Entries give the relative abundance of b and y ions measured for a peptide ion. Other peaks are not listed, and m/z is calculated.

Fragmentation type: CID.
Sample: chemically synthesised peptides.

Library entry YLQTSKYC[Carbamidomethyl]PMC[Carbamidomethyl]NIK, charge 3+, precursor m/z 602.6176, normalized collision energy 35
Peak: 260.197, Intensity: 5 [y2]
Peak: 267.639, Intensity: 4 [y4 2+]
Peak: 277.155, Intensity: 110 [b2]
Peak: 333.159, Intensity: 4 [y5 2+]
Peak: 361.198, Intensity: 9 [b6 2+]
Peak: 374.240, Intensity: 8 [y3]
Peak: 381.685, Intensity: 62 [y6 2+]
Peak: 405.213, Intensity: 55 [b3]
Peak: 442.729, Intensity: 9 [b7 2+]
Peak: 461.701, Intensity: 30 [y7 2+]
Peak: 506.261, Intensity: 30 [b4]
Peak: 522.745, Intensity: 66 [b8 2+]
Peak: 534.270, Intensity: 20 [y4]
Peak: 543.232, Intensity: 22 [y8 2+]
Peak: 571.271, Intensity: 58 [b9 2+]
Peak: 593.293, Intensity: 167 [b5]
Peak: 650.796, Intensity: 113 [y10 2+]
Peak: 665.311, Intensity: 12 [y5]
Peak: 701.320, Intensity: 451 [y11 2+]
Peak: 716.807, Intensity: 10 [b11 2+]
Peak: 721.388, Intensity: 15 [b6]
Peak: 762.364, Intensity: 174 [y6]
Peak: 765.349, Intensity: 999 [y12 2+]
Peak: 821.891, Intensity: 36 [y13 2+]
Peak: 830.370, Intensity: 17 [b13 2+]
Peak: 884.451, Intensity: 21 [b7]
Peak: 922.394, Intensity: 9 [y7]
Peak: 1044.482, Intensity: 16 [b8]
Peak: 1085.458, Intensity: 4 [y8]

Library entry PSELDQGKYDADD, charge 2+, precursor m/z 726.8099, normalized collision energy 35
Peak: 249.072, Intensity: 38 [y2]
Peak: 314.135, Intensity: 81 [b3]
Peak: 320.109, Intensity: 26 [y3]
Peak: 363.651, Intensity: 2 [y6 2+]
Peak: 392.161, Intensity: 1 [y7 2+]
Peak: 427.219, Intensity: 113 [b4]
Peak: 428.214, Intensity: 30 [b8 2+]
Peak: 435.136, Intensity: 28 [y4]
Peak: 456.191, Intensity: 3 [y8 2+]
Peak: 509.746, Intensity: 17 [b9 2+]
Peak: 542.246, Intensity: 451 [b5]
Peak: 567.259, Intensity: 94 [b10 2+]
Peak: 570.246, Intensity: 7 [y10 2+]
Peak: 598.199, Intensity: 88 [y5]
Peak: 602.778, Intensity: 97 [b11 2+]
Peak: 660.291, Intensity: 999 [b12 2+]
Peak: 670.304, Intensity: 110 [b6]
Peak: 678.284, Intensity: 22 [y12 2+]
Peak: 783.316, Intensity: 258 [y7]
Peak: 855.421, Intensity: 170 [b8]
Peak: 911.374, Intensity: 220 [y8]
Peak: 1018.484, Intensity: 84 [b9]
Peak: 1026.401, Intensity: 274 [y9]
Peak: 1133.511, Intensity: 123 [b10]
Peak: 1139.485, Intensity: 99 [y10]
Peak: 1204.548, Intensity: 63 [b11]
Peak: 1268.528, Intensity: 69 [y11]
Peak: 1319.575, Intensity: 5 [b12]
Peak: 1355.560, Intensity: 49 [y12]

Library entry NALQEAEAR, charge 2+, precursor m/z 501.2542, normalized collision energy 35
Peak: 175.119, Intensity: 27 [y1]
Peak: 186.087, Intensity: 152 [b2]
Peak: 246.156, Intensity: 125 [y2]
Peak: 288.143, Intensity: 1 [y5 2+]
Peak: 299.171, Intensity: 479 [b3]
Peak: 352.172, Intensity: 31 [y6 2+]
Peak: 375.199, Intensity: 133 [y3]
Peak: 408.714, Intensity: 262 [y7 2+]
Peak: 427.230, Intensity: 112 [b4]
Peak: 444.233, Intensity: 180 [y8 2+]
Peak: 446.236, Intensity: 204 [y4]
Peak: 556.273, Intensity: 92 [b5]
Peak: 575.278, Intensity: 434 [y5]
Peak: 627.310, Intensity: 59 [b6]
Peak: 703.337, Intensity: 999 [y6]
Peak: 756.352, Intensity: 51 [b7]
Peak: 816.421, Intensity: 543 [y7]
Peak: 827.389, Intensity: 28 [b8]
Peak: 887.458, Intensity: 7 [y8]

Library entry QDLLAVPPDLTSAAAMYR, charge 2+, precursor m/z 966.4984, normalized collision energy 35
Peak: 338.182, Intensity: 4 [y2]
Peak: 357.177, Intensity: 14 [b3]
Peak: 469.223, Intensity: 5 [y3]
Peak: 470.261, Intensity: 9 [b4]
Peak: 492.253, Intensity: 6 [y9 2+]
Peak: 540.260, Intensity: 9 [y4]
Peak: 541.298, Intensity: 24 [b5]
Peak: 549.766, Intensity: 1 [y10 2+]
Peak: 598.292, Intensity: 1 [y11 2+]
Peak: 611.297, Intensity: 7 [y5]
Peak: 640.366, Intensity: 156 [b6]
Peak: 646.819, Intensity: 36 [y12 2+]
Peak: 682.334, Intensity: 3 [y6]
Peak: 696.353, Intensity: 8 [y13 2+]
Peak: 737.419, Intensity: 6 [b7]
Peak: 769.366, Intensity: 4 [y7]
Peak: 788.414, Intensity: 6 [y15 2+]
Peak: 834.472, Intensity: 6 [b8]
Peak: 844.956, Intensity: 5 [y16 2+]
Peak: 870.414, Intensity: 7 [y8]
Peak: 902.469, Intensity: 23 [y17 2+]
Peak: 949.499, Intensity: 23 [b9]
Peak: 983.498, Intensity: 9 [y9]
Peak: 1062.583, Intensity: 2 [b10]
Peak: 1098.525, Intensity: 4 [y10]
Peak: 1163.631, Intensity: 6 [b11]
Peak: 1195.578, Intensity: 10 [y11]
Peak: 1250.663, Intensity: 3 [b12]
Peak: 1292.630, Intensity: 999 [y12]
Peak: 1321.700, Intensity: 5 [b13]
Peak: 1391.699, Intensity: 66 [y13]
Peak: 1392.737, Intensity: 23 [b14]
Peak: 1462.736, Intensity: 31 [y14]
Peak: 1463.774, Intensity: 14 [b15]
Peak: 1575.820, Intensity: 10 [y15]
Peak: 1594.815, Intensity: 5 [b16]
Peak: 1688.904, Intensity: 2 [y16]
Peak: 1757.878, Intensity: 4 [b17]

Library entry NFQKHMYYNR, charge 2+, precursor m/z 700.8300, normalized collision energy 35
Peak: 262.119, Intensity: 31 [b2]
Peak: 289.162, Intensity: 21 [y2]
Peak: 328.169, Intensity: 4 [b5 2+]
Peak: 390.177, Intensity: 136 [b3]
Peak: 442.198, Intensity: 46 [y6 2+]
Peak: 452.225, Intensity: 66 [y3]
Peak: 475.221, Intensity: 3 [b7 2+]
Peak: 506.245, Intensity: 19 [y7 2+]
Peak: 518.272, Intensity: 23 [b4]
Peak: 570.274, Intensity: 50 [y8 2+]
Peak: 615.289, Intensity: 179 [y4]
Peak: 643.809, Intensity: 120 [y9 2+]
Peak: 655.331, Intensity: 35 [b5]
Peak: 746.329, Intensity: 254 [y5]
Peak: 786.372, Intensity: 99 [b6]
Peak: 883.388, Intensity: 999 [y6]
Peak: 949.435, Intensity: 41 [b7]
Peak: 1011.483, Intensity: 240 [y7]
Peak: 1112.498, Intensity: 14 [b8]
Peak: 1139.542, Intensity: 72 [y8]
Peak: 1226.541, Intensity: 38 [b9]

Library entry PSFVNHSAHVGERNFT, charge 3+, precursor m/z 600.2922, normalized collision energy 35
Peak: 185.092, Intensity: 45 [b2]
Peak: 267.134, Intensity: 16 [y2]
Peak: 269.143, Intensity: 15 [y4 2+]
Peak: 332.160, Intensity: 46 [b3]
Peak: 362.175, Intensity: 11 [y6 2+]
Peak: 381.177, Intensity: 27 [y3]
Peak: 385.185, Intensity: 32 [b7 2+]
Peak: 420.704, Intensity: 34 [b8 2+]
Peak: 431.229, Intensity: 55 [b4]
Peak: 480.238, Intensity: 275 [y8 2+]
Peak: 489.233, Intensity: 589 [b9 2+]
Peak: 537.278, Intensity: 118 [y4]
Peak: 538.767, Intensity: 645 [b10 2+]
Peak: 545.272, Intensity: 61 [b5]
Peak: 559.273, Intensity: 264 [y10 2+]
Peak: 627.802, Intensity: 98 [y11 2+]
Peak: 631.799, Intensity: 37 [b12 2+]
Peak: 666.321, Intensity: 57 [y5]
Peak: 682.331, Intensity: 67 [b6]
Peak: 684.824, Intensity: 414 [y12 2+]
Peak: 709.850, Intensity: 194 [b13 2+]
Peak: 723.342, Intensity: 528 [y6]
Peak: 734.358, Intensity: 465 [y13 2+]
Peak: 769.363, Intensity: 47 [b7]
Peak: 807.892, Intensity: 999 [y14 2+]
Peak: 822.410, Intensity: 302 [y7]
Peak: 840.400, Intensity: 175 [b8]
Peak: 840.406, Intensity: 175 [b15 2+]
Peak: 851.408, Intensity: 760 [y15 2+]
Peak: 959.469, Intensity: 66 [y8]
Peak: 977.459, Intensity: 38 [b9]
Peak: 1030.506, Intensity: 44 [y9]
Peak: 1117.538, Intensity: 27 [y10]
Peak: 1254.597, Intensity: 2 [y11]

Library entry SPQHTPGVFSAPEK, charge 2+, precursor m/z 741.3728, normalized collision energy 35
Peak: 276.155, Intensity: 9 [y2]
Peak: 313.151, Intensity: 6 [b3]
Peak: 373.208, Intensity: 184 [y3]
Peak: 389.211, Intensity: 1 [y7 2+]
Peak: 417.721, Intensity: 14 [y8 2+]
Peak: 444.245, Intensity: 41 [y4]
Peak: 450.210, Intensity: 77 [b4]
Peak: 466.248, Intensity: 2 [y9 2+]
Peak: 476.238, Intensity: 9 [b9 2+]
Peak: 531.277, Intensity: 40 [y5]
Peak: 551.257, Intensity: 283 [b5]
Peak: 555.272, Intensity: 12 [b11 2+]
Peak: 585.301, Intensity: 84 [y11 2+]
Peak: 648.310, Intensity: 11 [b6]
Peak: 649.330, Intensity: 113 [y12 2+]
Peak: 668.320, Intensity: 13 [b13 2+]
Peak: 678.346, Intensity: 114 [y6]
Peak: 697.857, Intensity: 66 [y13 2+]
Peak: 705.331, Intensity: 27 [b7]
Peak: 777.414, Intensity: 14 [y7]
Peak: 804.400, Intensity: 56 [b8]
Peak: 834.436, Intensity: 38 [y8]
Peak: 931.488, Intensity: 999 [y9]
Peak: 951.468, Intensity: 34 [b9]
Peak: 1032.536, Intensity: 359 [y10]
Peak: 1038.500, Intensity: 14 [b10]
Peak: 1109.537, Intensity: 212 [b11]
Peak: 1169.595, Intensity: 269 [y11]
Peak: 1206.590, Intensity: 3 [b12]
Peak: 1297.654, Intensity: 29 [y12]
Peak: 1335.633, Intensity: 17 [b13]

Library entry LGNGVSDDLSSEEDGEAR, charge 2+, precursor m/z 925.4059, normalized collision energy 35
Peak: 285.156, Intensity: 6 [b3]
Peak: 342.177, Intensity: 14 [b4]
Peak: 375.199, Intensity: 9 [y3]
Peak: 432.220, Intensity: 154 [y4]
Peak: 441.246, Intensity: 48 [b5]
Peak: 490.202, Intensity: 2 [y9 2+]
Peak: 528.278, Intensity: 13 [b6]
Peak: 546.744, Intensity: 1 [y10 2+]
Peak: 547.247, Intensity: 117 [y5]
Peak: 604.257, Intensity: 2 [y11 2+]
Peak: 643.305, Intensity: 47 [b7]
Peak: 676.290, Intensity: 179 [y6]
Peak: 705.287, Intensity: 30 [y13 2+]
Peak: 754.821, Intensity: 10 [y14 2+]
Peak: 758.332, Intensity: 78 [b8]
Peak: 783.332, Intensity: 27 [y15 2+]
Peak: 805.332, Intensity: 139 [y7]
Peak: 840.353, Intensity: 78 [y16 2+]
Peak: 868.864, Intensity: 42 [y17 2+]
Peak: 871.416, Intensity: 120 [b9]
Peak: 892.364, Intensity: 439 [y8]
Peak: 958.448, Intensity: 33 [b10]
Peak: 979.396, Intensity: 763 [y9]
Peak: 1045.480, Intensity: 16 [b11]
Peak: 1092.480, Intensity: 249 [y10]
Peak: 1174.522, Intensity: 45 [b12]
Peak: 1207.507, Intensity: 243 [y11]
Peak: 1303.565, Intensity: 54 [b13]
Peak: 1322.534, Intensity: 219 [y12]
Peak: 1409.566, Intensity: 999 [y13]
Peak: 1418.592, Intensity: 138 [b14]
Peak: 1475.613, Intensity: 7 [b15]
Peak: 1508.635, Intensity: 46 [y14]
Peak: 1565.656, Intensity: 63 [y15]
Peak: 1604.656, Intensity: 43 [b16]
Peak: 1675.693, Intensity: 24 [b17]
Peak: 1679.699, Intensity: 1 [y16]
Peak: 1736.721, Intensity: 1 [y17]

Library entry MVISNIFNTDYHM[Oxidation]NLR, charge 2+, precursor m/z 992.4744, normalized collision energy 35
Peak: 288.203, Intensity: 10 [y2]
Peak: 344.200, Intensity: 32 [b3]
Peak: 402.246, Intensity: 74 [y3]
Peak: 431.232, Intensity: 24 [b4]
Peak: 533.243, Intensity: 3 [y8 2+]
Peak: 545.275, Intensity: 112 [b5]
Peak: 549.281, Intensity: 148 [y4]
Peak: 590.264, Intensity: 14 [y9 2+]
Peak: 658.359, Intensity: 258 [b6]
Peak: 663.798, Intensity: 51 [y10 2+]
Peak: 686.340, Intensity: 295 [y5]
Peak: 718.337, Intensity: 11 [b12 2+]
Peak: 720.340, Intensity: 64 [y11 2+]
Peak: 777.362, Intensity: 154 [y12 2+]
Peak: 805.428, Intensity: 84 [b7]
Peak: 820.878, Intensity: 528 [y13 2+]
Peak: 849.404, Intensity: 520 [y6]
Peak: 877.420, Intensity: 528 [y14 2+]
Peak: 905.419, Intensity: 21 [b15 2+]
Peak: 919.471, Intensity: 68 [b8]
Peak: 926.954, Intensity: 28 [y15 2+]
Peak: 964.431, Intensity: 314 [y7]
Peak: 1020.518, Intensity: 59 [b9]
Peak: 1065.478, Intensity: 301 [y8]
Peak: 1135.545, Intensity: 128 [b10]
Peak: 1179.521, Intensity: 526 [y9]
Peak: 1298.609, Intensity: 48 [b11]
Peak: 1326.590, Intensity: 999 [y10]
Peak: 1435.667, Intensity: 175 [b12]
Peak: 1439.674, Intensity: 149 [y11]
Peak: 1553.717, Intensity: 86 [y12]
Peak: 1582.703, Intensity: 67 [b13]
Peak: 1640.749, Intensity: 98 [y13]
Peak: 1696.746, Intensity: 24 [b14]
Peak: 1753.833, Intensity: 27 [y14]
Peak: 1809.830, Intensity: 74 [b15]

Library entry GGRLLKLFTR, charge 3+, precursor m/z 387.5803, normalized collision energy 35
Peak: 115.050, Intensity: 3 [b2]
Peak: 136.079, Intensity: 1 [b3 2+]
Peak: 138.587, Intensity: 1 [y2 2+]
Peak: 175.119, Intensity: 61 [y1]
Peak: 212.121, Intensity: 8 [y3 2+]
Peak: 249.163, Intensity: 16 [b5 2+]
Peak: 271.151, Intensity: 60 [b3]
Peak: 384.235, Intensity: 1 [b4]
Peak: 389.253, Intensity: 5 [y6 2+]
Peak: 423.235, Intensity: 999 [y3]
Peak: 445.795, Intensity: 15 [y7 2+]
Peak: 493.811, Intensity: 14 [b9 2+]
Peak: 497.319, Intensity: 651 [b5]
Peak: 523.845, Intensity: 4 [y8 2+]
Peak: 536.319, Intensity: 659 [y4]
Peak: 552.356, Intensity: 3 [y9 2+]
Peak: 625.414, Intensity: 419 [b6]
Peak: 664.414, Intensity: 39 [y5]
Peak: 738.498, Intensity: 5 [b7]
Peak: 777.498, Intensity: 1 [y6]
Peak: 885.567, Intensity: 1 [b8]

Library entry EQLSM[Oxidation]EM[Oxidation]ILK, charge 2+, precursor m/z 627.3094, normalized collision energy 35
Peak: 258.108, Intensity: 49 [b2]
Peak: 260.197, Intensity: 164 [y2]
Peak: 325.183, Intensity: 114 [y5 2+]
Peak: 371.193, Intensity: 68 [b3]
Peak: 373.281, Intensity: 120 [y3]
Peak: 398.701, Intensity: 10 [y6 2+]
Peak: 442.217, Intensity: 76 [y7 2+]
Peak: 458.225, Intensity: 12 [b4]
Peak: 498.759, Intensity: 515 [y8 2+]
Peak: 520.316, Intensity: 236 [y4]
Peak: 562.788, Intensity: 49 [y9 2+]
Peak: 605.260, Intensity: 280 [b5]
Peak: 649.359, Intensity: 336 [y5]
Peak: 734.303, Intensity: 34 [b6]
Peak: 796.394, Intensity: 274 [y6]
Peak: 881.338, Intensity: 33 [b7]
Peak: 883.426, Intensity: 999 [y7]
Peak: 994.422, Intensity: 31 [b8]
Peak: 996.510, Intensity: 279 [y8]
Peak: 1107.506, Intensity: 104 [b9]
Peak: 1124.569, Intensity: 5 [y9]

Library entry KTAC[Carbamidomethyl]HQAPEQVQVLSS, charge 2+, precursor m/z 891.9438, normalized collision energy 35
Peak: 301.187, Intensity: 2 [b3]
Peak: 306.166, Intensity: 2 [y3]
Peak: 405.234, Intensity: 6 [y4]
Peak: 461.218, Intensity: 7 [b4]
Peak: 512.237, Intensity: 3 [b9 2+]
Peak: 533.293, Intensity: 28 [y5]
Peak: 598.277, Intensity: 40 [b5]
Peak: 625.801, Intensity: 44 [b11 2+]
Peak: 632.361, Intensity: 9 [y6]
Peak: 689.830, Intensity: 256 [b12 2+]
Peak: 726.335, Intensity: 107 [b6]
Peak: 739.364, Intensity: 526 [b13 2+]
Peak: 760.420, Intensity: 29 [y7]
Peak: 777.372, Intensity: 18 [y14 2+]
Peak: 795.906, Intensity: 999 [b14 2+]
Peak: 797.372, Intensity: 304 [b7]
Peak: 827.896, Intensity: 16 [y15 2+]
Peak: 839.422, Intensity: 428 [b15 2+]
Peak: 894.425, Intensity: 2 [b8]
Peak: 986.515, Intensity: 181 [y9]
Peak: 1023.468, Intensity: 52 [b9]
Peak: 1057.552, Intensity: 63 [y10]
Peak: 1151.526, Intensity: 58 [b10]
Peak: 1185.611, Intensity: 23 [y11]
Peak: 1250.595, Intensity: 155 [b11]
Peak: 1322.670, Intensity: 20 [y12]
Peak: 1378.653, Intensity: 39 [b12]
Peak: 1477.722, Intensity: 12 [b13]
Peak: 1482.701, Intensity: 8 [y13]
Peak: 1553.738, Intensity: 6 [y14]
Peak: 1590.806, Intensity: 1 [b14]
Peak: 1654.785, Intensity: 5 [y15]

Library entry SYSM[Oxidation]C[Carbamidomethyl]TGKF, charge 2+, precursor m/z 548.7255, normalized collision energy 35
Peak: 166.086, Intensity: 82 [y1]
Peak: 251.103, Intensity: 245 [b2]
Peak: 294.181, Intensity: 57 [y2]
Peak: 306.644, Intensity: 1 [y5 2+]
Peak: 338.135, Intensity: 53 [b3]
Peak: 351.203, Intensity: 150 [y3]
Peak: 380.162, Intensity: 10 [y6 2+]
Peak: 423.678, Intensity: 235 [y7 2+]
Peak: 452.250, Intensity: 106 [y4]
Peak: 466.186, Intensity: 458 [b8 2+]
Peak: 485.170, Intensity: 107 [b4]
Peak: 505.210, Intensity: 79 [y8 2+]
Peak: 612.281, Intensity: 126 [y5]
Peak: 645.201, Intensity: 65 [b5]
Peak: 746.248, Intensity: 92 [b6]
Peak: 759.316, Intensity: 123 [y6]
Peak: 803.270, Intensity: 147 [b7]
Peak: 846.348, Intensity: 999 [y7]
Peak: 931.365, Intensity: 323 [b8]
Peak: 1009.412, Intensity: 3 [y8]

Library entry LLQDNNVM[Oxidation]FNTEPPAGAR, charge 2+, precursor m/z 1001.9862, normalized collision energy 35
Peak: 303.178, Intensity: 15 [y3]
Peak: 355.234, Intensity: 6 [b3]
Peak: 374.215, Intensity: 10 [y4]
Peak: 470.261, Intensity: 12 [b4]
Peak: 471.267, Intensity: 30 [y5]
Peak: 530.265, Intensity: 1 [y10 2+]
Peak: 568.320, Intensity: 999 [y6]
Peak: 584.304, Intensity: 10 [b5]
Peak: 653.316, Intensity: 5 [y12 2+]
Peak: 697.363, Intensity: 78 [y7]
Peak: 698.347, Intensity: 28 [b6]
Peak: 710.338, Intensity: 1 [y13 2+]
Peak: 767.359, Intensity: 4 [y14 2+]
Peak: 797.415, Intensity: 45 [b7]
Peak: 798.410, Intensity: 92 [y8]
Peak: 824.873, Intensity: 4 [y15 2+]
Peak: 888.902, Intensity: 78 [y16 2+]
Peak: 912.453, Intensity: 122 [y9]
Peak: 944.451, Intensity: 38 [b8]
Peak: 945.444, Intensity: 27 [y17 2+]
Peak: 1059.522, Intensity: 118 [y10]
Peak: 1091.519, Intensity: 42 [b9]
Peak: 1205.562, Intensity: 42 [b10]
Peak: 1206.557, Intensity: 214 [y11]
Peak: 1305.626, Intensity: 61 [y12]
Peak: 1306.610, Intensity: 61 [b11]
Peak: 1419.669, Intensity: 114 [y13]
Peak: 1435.652, Intensity: 365 [b12]
Peak: 1532.705, Intensity: 8 [b13]
Peak: 1533.711, Intensity: 33 [y14]
Peak: 1629.758, Intensity: 4 [b14]
Peak: 1648.738, Intensity: 30 [y15]
Peak: 1700.795, Intensity: 23 [b15]
Peak: 1757.816, Intensity: 4 [b16]
Peak: 1776.797, Intensity: 1 [y16]
Peak: 1828.853, Intensity: 13 [b17]